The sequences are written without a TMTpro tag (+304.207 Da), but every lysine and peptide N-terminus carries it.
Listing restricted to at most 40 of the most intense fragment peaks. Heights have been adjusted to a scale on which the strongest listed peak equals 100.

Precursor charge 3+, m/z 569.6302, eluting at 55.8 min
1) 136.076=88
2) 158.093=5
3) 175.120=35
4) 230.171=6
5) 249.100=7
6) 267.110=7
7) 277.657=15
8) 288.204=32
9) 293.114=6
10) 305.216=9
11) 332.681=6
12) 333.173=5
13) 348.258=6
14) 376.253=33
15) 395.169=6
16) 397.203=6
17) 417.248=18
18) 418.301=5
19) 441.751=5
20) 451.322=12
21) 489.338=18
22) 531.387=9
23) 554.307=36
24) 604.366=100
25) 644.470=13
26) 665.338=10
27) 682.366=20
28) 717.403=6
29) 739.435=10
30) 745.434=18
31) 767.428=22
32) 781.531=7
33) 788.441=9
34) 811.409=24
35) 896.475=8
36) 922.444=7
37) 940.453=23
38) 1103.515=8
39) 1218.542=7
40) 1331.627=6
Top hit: ALDYEEQHELR
Estimated probability: 99%
Formula: C68[13C]7H116N18[15N]2O25; Error: +5.4 ppm; From protein: Protocadherin beta 19 (Pcdhb19, Q91Y01); Location: 199-209; Precursor neutral mass: 1705.869 Da
Explained peaks:
- 604.366: b(3)
- 136.076: Imm-Y
- 554.307: y(4)
- 175.120: y(1)
- 376.253: b(1)
- 288.204: y(2)
- 811.409: y(6)
- 940.453: y(7)
- 767.428: b(4)
- 682.366: y(5)
- 417.248: y(3)
- 489.338: b(2)
- 277.657: y(4) 2+
- 665.338: y(5)-NH3
- 739.435: a(4)
- 305.216: cleaved tag
- 896.475: b(5)
- 1103.515: y(8)
- 922.444: y(7)-H2O
- 1218.542: y(9)
- 267.110: HE internal
- 249.100: HE-H2O internal
- 395.169: EQH internal
- 397.203: y(6)-H2O 2+
- 1331.627: y(10)
- 348.258: a(1)
- 332.681: y(5)-H2O 2+
- 293.114: YE internal
- 333.173: y(5)-NH3 2+
- 158.093: y(1)-NH3

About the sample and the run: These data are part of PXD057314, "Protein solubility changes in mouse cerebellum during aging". The sample was prepared from Mus musculus. Conditions of this sample: run type: fraction series; material: cerebellum; fraction: 30. Digestion enzyme: trypsin. Mass spectrometer Orbitrap Exploris 480, fragmentation HCD.